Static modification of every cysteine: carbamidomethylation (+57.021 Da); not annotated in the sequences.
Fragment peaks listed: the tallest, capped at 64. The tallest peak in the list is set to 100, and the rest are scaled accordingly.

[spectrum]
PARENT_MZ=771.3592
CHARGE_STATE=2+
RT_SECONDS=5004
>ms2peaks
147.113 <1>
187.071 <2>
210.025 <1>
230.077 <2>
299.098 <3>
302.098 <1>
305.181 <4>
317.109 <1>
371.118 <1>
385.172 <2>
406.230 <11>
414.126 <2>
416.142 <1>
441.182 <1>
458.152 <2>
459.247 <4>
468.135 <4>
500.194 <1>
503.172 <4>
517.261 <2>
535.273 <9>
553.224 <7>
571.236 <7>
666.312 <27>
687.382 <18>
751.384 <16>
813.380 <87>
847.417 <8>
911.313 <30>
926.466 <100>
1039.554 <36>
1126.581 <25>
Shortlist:
1. ADDNSLLFMETSAK (0.99)
Theoretical neutral mass: 1540.7079 Da; Intensity explained: 75%; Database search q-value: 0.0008; Cleavage: one end was not made by the enzyme
Fragment ions:
147.11,y1
187.07,b2
230.08,internal DN
299.10,internal DNS-H2O
302.10,b3
305.18,y3
317.11,internal DNS
406.23,y4
416.14,b4
503.17,b5
517.26,y5-H2O
535.27,y5
666.31,y6
813.38,y7
926.47,y8
1039.55,y9
1126.58,y10

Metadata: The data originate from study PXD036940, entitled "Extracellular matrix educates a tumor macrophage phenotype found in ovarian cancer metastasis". Organism of origin: Homo sapiens. Sample details: clinical group: ovarian cancer metastasis; extract: ECM enrichment, urea solubilization, trypsin digest. Enzyme used for proteolysis: trypsin. The mass spectrometer used for acquisition was Q Exactive.